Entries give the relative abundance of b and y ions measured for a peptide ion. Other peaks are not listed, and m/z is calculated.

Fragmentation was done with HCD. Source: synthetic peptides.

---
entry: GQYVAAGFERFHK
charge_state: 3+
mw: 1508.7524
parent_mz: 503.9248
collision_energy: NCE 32
mz: [147.113, 186.087, 284.172, 349.151, 431.240, 460.741, 496.259, 531.778, 581.312, 587.341, 590.293, 662.844, 716.384, 863.452, 920.474, 991.511, 1062.548, 1161.616]
y: [19, 90, 5, 14, 3, 14, 32, 100, 57, 9, 3, 75, 9, 12, 35, 28, 51, 2]
ann: ["y1+", "b2+", "y2+", "b3+", "y3+", "y7++", "y8++", "y9++", "y10++", "y4+", "b6+", "y11++", "y5+", "y6+", "y7+", "y8+", "y9+", "y10+"]

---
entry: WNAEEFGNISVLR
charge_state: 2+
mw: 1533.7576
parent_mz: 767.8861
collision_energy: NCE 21
mz: [175.119, 288.203, 301.130, 372.167, 387.271, 453.264, 474.303, 501.209, 517.785, 582.306, 587.388, 617.825, 630.252, 674.846, 701.430, 758.452, 777.320, 834.342, 905.520, 948.385, 1034.563, 1061.469, 1148.501, 1163.605, 1234.643, 1247.569, 1348.686, 1360.653]
y: [17, 27, 79, 41, 17, 1, 60, 30, 2, 1, 16, 17, 28, 6, 16, 100, 19, 4, 84, 4, 58, 13, 3, 45, 81, 4, 11, 6]
ann: ["y1+", "y2+", "b2+", "b3+", "y3+", "y8++", "y4+", "b4+", "y9++", "y10++", "y5+", "y11++", "b5+", "y12++", "y6+", "y7+", "b6+", "b7+", "y8+", "b8+", "y9+", "b9+", "b10+", "y10+", "y11+", "b11+", "y12+", "b12+"]

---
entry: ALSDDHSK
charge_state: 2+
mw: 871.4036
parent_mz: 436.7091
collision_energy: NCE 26
mz: [147.113, 185.128, 234.145, 272.160, 344.648, 371.204, 401.190, 486.231, 601.258, 639.273, 688.290, 726.305, 801.374]
y: [4, 31, 3, 2, 9, 4, 16, 6, 7, 1, 100, 1, 4]
ann: ["y1+", "b2+", "y2+", "b3+", "y6++", "y3+", "y7++", "y4+", "y5+", "b6+", "y6+", "b7+", "y7+"]

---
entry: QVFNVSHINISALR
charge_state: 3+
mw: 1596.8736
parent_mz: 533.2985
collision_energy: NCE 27
mz: [175.119, 228.134, 280.182, 288.203, 359.240, 446.272, 462.275, 505.791, 555.325, 559.356, 612.346, 673.399, 685.881, 735.415, 786.483, 923.542, 925.489, 1010.574]
y: [3, 10, 1, 2, 5, 24, 15, 42, 36, 11, 48, 38, 100, 9, 20, 6, 2, 7]
ann: ["y1+", "b2+", "y5++", "y2+", "y3+", "y4+", "y8++", "y9++", "y10++", "y5+", "y11++", "y6+", "y12++", "y13++", "y7+", "y8+", "b8+", "y9+"]

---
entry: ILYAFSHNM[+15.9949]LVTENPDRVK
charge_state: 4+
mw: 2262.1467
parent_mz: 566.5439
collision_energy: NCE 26
mz: [147.113, 201.645, 227.175, 307.685, 364.706, 390.239, 402.282, 429.227, 479.751, 517.309, 523.600, 529.285, 547.260, 552.611, 585.828, 601.633, 603.802, 614.362, 625.312, 653.337, 659.345, 679.667, 706.354, 716.367, 717.362, 728.405, 784.896, 828.412, 857.448, 901.946, 937.465, 958.495]
y: [3, 1, 25, 3, 5, 3, 3, 2, 5, 1, 1, 2, 1, 4, 1, 14, 1, 12, 22, 1, 4, 100, 1, 3, 42, 8, 5, 9, 3, 9, 5, 11]
ann: ["y1+", "y3++", "b2+", "y5++", "y6++", "b3+", "y3+", "y7++", "y8++", "y4+", "y13+++", "y9++", "b9++", "y14+++", "y10++", "y15+++", "b10++", "y5+", "y16+++", "b11++", "y11++", "y17+++", "b18+++", "y12++", "y18+++", "y6+", "y13++", "y14++", "y7+", "y15++", "y16++", "y8+"]

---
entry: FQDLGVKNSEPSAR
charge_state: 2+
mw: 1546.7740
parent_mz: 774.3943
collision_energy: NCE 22
mz: [175.119, 276.134, 391.161, 430.241, 504.245, 579.317, 636.831, 646.315, 660.335, 760.358, 788.430, 888.453, 1044.543, 1118.548, 1157.627, 1272.654]
y: [11, 17, 23, 100, 24, 74, 49, 14, 27, 68, 10, 66, 44, 58, 17, 25]
ann: ["y1+", "b2+", "b3+", "y4+", "b4+", "y11++", "y12++", "y6+", "b6+", "y7+", "b7+", "y8+", "y10+", "b10+", "y11+", "y12+"]

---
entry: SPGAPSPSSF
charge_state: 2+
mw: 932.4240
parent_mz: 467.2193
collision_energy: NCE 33
mz: [166.086, 185.092, 242.114, 253.118, 313.151, 410.203, 437.203, 497.235, 681.320, 768.352]
y: [100, 7, 4, 24, 8, 3, 3, 6, 4, 2]
ann: ["y1+", "b2+", "b3+", "y2+", "b4+", "b5+", "y4+", "b6+", "b8+", "b9+"]

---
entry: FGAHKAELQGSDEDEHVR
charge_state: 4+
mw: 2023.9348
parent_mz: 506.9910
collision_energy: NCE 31
mz: [175.119, 205.097, 206.127, 270.648, 271.148, 274.187, 276.134, 306.666, 328.162, 371.188, 392.683, 411.246, 413.193, 427.730, 450.196, 491.759, 493.712, 495.559, 520.270, 522.223, 538.257, 540.289, 541.288, 563.786, 583.943, 586.252, 607.622, 621.299, 626.629, 642.794, 655.316, 685.820, 741.368, 742.834, 743.334, 784.358, 806.882, 854.452, 899.385, 986.417, 1043.439]
y: [35, 25, 17, 33, 9, 31, 7, 4, 15, 18, 19, 35, 11, 32, 18, 11, 29, 6, 8, 100, 13, 26, 18, 6, 20, 16, 19, 47, 55, 10, 36, 9, 20, 8, 22, 15, 8, 8, 18, 6, 19]
ann: ["y1+", "b2+", "y3++", "y4++", "b5++", "y2+", "b3+", "b6++", "y5++", "b7++", "y6++", "y3+", "b4+", "b8++", "y7++", "b9++", "y8++", "y13+++", "b10++", "y9++", "y14+++", "y4+", "b5+", "b11++", "y15+++", "y10++", "y16+++", "b12++", "y17+++", "y11++", "y5+", "b13++", "b7+", "y13++", "b14++", "y6+", "y14++", "b8+", "y7+", "y8+", "y9+"]